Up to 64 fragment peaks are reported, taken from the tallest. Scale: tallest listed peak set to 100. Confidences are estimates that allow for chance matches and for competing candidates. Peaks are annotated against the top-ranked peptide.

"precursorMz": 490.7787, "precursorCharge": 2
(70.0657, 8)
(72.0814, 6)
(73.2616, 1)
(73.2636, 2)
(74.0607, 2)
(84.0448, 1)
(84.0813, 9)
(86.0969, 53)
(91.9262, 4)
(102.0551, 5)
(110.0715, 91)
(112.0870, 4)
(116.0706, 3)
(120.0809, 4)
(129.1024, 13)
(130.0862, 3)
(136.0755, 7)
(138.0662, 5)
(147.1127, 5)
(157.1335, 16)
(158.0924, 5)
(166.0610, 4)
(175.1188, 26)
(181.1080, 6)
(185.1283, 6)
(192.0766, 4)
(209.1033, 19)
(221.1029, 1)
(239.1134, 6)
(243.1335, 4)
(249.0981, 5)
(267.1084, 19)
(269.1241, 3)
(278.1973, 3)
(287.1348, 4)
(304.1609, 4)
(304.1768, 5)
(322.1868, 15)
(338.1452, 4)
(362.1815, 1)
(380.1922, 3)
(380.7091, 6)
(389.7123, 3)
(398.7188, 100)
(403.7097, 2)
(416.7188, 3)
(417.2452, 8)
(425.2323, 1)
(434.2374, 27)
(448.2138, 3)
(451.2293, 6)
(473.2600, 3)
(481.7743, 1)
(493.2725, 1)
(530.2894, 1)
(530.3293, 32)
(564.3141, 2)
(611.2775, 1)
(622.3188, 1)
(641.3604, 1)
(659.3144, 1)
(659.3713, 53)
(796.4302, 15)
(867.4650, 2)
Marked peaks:
175.1188  y1 +R
304.1609  y2 +E
417.2452  y3 +L
530.3293  y4 +I
659.3713  y5 +E
796.4302  y6 +H
398.7188  y6^2
867.4650  y7 +A
434.2374  y7^2
185.1283  b2 +LA
322.1868  b3 +H
451.2293  b4 +E
564.3141  b5 +I
158.0924  y1-17
287.1348  y2-17
641.3604  y5-18
389.7123  y6-18^2
425.2323  y7-18^2
304.1768  b3-18
157.1335  a2
481.7743  parent-18^2
181.1080  int. AH-28
209.1033  int. AH
239.1134  int. HE-28
243.1335  int. EI
249.0981  int. HE-18
267.1084  int. HE
338.1452  int. AHE
362.1815  int. HEI-18
380.1922  int. HEI
493.2725  int. HEIL
84.0448  imm(E-18)
86.0969  imm(L/I)
102.0551  imm(E)
110.0715  imm(H)
112.0870  imm(R-17)
Peptide call: LAHEILER (0.90); alternatively IAHEIIER (0.10)
I/L variants: identical fragment masses.
Modified residues: none | Chemical formula: C43H73N13O13 | Calculated mass: 979.5451 Da | Precursor mass error: -2.3 ppm | Explained intensity: 83% | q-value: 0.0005 | Observed mass: 979.543 Da | Order not fixed by the main ion series: none

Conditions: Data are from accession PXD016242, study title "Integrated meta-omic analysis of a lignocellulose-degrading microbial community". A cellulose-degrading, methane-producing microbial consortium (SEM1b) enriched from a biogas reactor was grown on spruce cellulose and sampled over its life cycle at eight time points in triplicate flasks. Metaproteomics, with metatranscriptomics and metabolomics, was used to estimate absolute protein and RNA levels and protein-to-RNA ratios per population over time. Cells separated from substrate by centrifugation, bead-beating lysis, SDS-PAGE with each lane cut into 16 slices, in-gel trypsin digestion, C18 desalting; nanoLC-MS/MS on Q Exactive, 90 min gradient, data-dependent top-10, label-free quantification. Sample details: organism: SEM1b microbial consortium (Ruminiclostridium thermocellum, Coprothermobacter proteolyticus, Methanothermobacter thermautotrophicus and others); material: cells from culture; medium: spruce cellulose medium; time: 13 h. The proteins were cleaved with trypsin. For these measurements the instrument was Q Exactive and fragmentation was done by HCD.